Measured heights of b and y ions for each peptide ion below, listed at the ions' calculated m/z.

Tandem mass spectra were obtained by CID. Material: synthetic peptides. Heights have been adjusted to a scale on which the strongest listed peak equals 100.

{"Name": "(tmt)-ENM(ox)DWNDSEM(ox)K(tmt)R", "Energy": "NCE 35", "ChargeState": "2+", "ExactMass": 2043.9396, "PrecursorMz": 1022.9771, "msms": [[895.4869, 100, "y5"], [1150.4673, 100, "b7"], [735.3181, 67, "b4"], [1310.6361, 67, "y8"], [843.8743, 17, "y11++"]]}

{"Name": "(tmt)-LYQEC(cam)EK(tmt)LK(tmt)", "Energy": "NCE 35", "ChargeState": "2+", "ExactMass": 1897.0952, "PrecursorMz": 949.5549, "msms": [[778.4313, 100, "y8++"], [846.6177, 98, "y3"], [1135.6909, 90, "y5"], [1555.8555, 86, "y8"], [763.4188, 82, "b4"], [1052.4921, 73, "b6"], [1522.8340, 64, "b8"], [376.2757, 61, "y1"], [761.9207, 56, "b8++"], [1409.7499, 53, "b7"], [1264.7335, 52, "y6"], [634.3762, 49, "b3"], [506.3176, 47, "b2"], [705.3786, 45, "b7++"], [343.2543, 39, "b1"], [1392.7921, 36, "y7"], [489.3598, 31, "y2"], [975.6603, 26, "y4"], [923.4494, 23, "b5"], [568.3491, 22, "y5++"], [696.8997, 15, "y7++"], [632.8704, 12, "y6++"], [488.3338, 2, "y4++"]]}

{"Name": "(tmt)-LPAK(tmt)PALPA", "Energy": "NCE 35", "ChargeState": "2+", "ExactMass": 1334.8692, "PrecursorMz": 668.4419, "msms": [[575.3916, 100, "b7++"], [993.6295, 26, "y8"], [518.8496, 19, "b6++"], [343.2543, 16, "b1"], [623.9180, 12, "b8++"], [434.8047, 4, "b4++"], [868.6021, 3, "b4"], [1149.7760, 3, "b7"], [497.3184, 2, "y8++"], [468.2816, 1, "y5"], [511.3441, 1, "b3"]]}

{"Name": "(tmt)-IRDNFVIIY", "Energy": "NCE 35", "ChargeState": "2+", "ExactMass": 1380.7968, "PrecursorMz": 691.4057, "msms": [[544.3267, 100, "b7++"], [600.8687, 61, "b8++"], [487.7847, 27, "b6++"], [1087.6461, 22, "b7"], [974.5621, 11, "b6"], [614.3823, 7, "b3"], [295.1652, 3, "y2"], [438.2505, 3, "b5++"], [654.3861, 3, "y5"], [507.3177, 2, "y4"], [875.4937, 2, "b5"], [1200.7302, 2, "b8"], [343.2543, 1, "b1"], [364.7163, 1, "b4++"], [1039.5571, 1, "y8"]]}

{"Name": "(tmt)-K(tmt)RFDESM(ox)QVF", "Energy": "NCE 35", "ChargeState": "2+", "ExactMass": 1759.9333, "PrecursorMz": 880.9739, "msms": [[798.4344, 100, "b9++"], [1005.6246, 75, "b4"], [748.9002, 52, "b8++"], [567.8372, 23, "b5++"], [587.4281, 10, "b1"], [684.8709, 10, "b7++"], [743.5292, 8, "b2"], [1134.6671, 8, "b5"], [611.3532, 7, "b6++"], [756.3232, 4, "y6"], [627.2807, 3, "y5"], [1174.5198, 3, "y9"], [393.2133, 2, "y3"], [890.5977, 2, "b3"], [1221.6992, 2, "b6"], [1368.7346, 2, "b7"], [540.2487, 1, "y4"]]}

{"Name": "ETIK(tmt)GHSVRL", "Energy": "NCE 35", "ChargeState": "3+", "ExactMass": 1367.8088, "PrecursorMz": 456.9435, "msms": [[513.3245, 100, "y7++"], [474.3035, 92, "y4"], [569.8665, 78, "y8++"], [379.7341, 57, "b5++"], [619.3644, 57, "b9++"], [668.3839, 49, "y6"], [611.3624, 41, "y5"], [306.1848, 38, "y5++"], [334.6956, 27, "y6++"], [620.3904, 27, "y9++"], [387.2714, 22, "y3"], [231.0975, 11, "b2"], [344.1816, 11, "b3"], [288.2030, 8, "y2"], [491.7796, 8, "b7++"], [541.3138, 8, "b8++"], [758.4610, 8, "b5"], [701.4395, 5, "b4"]]}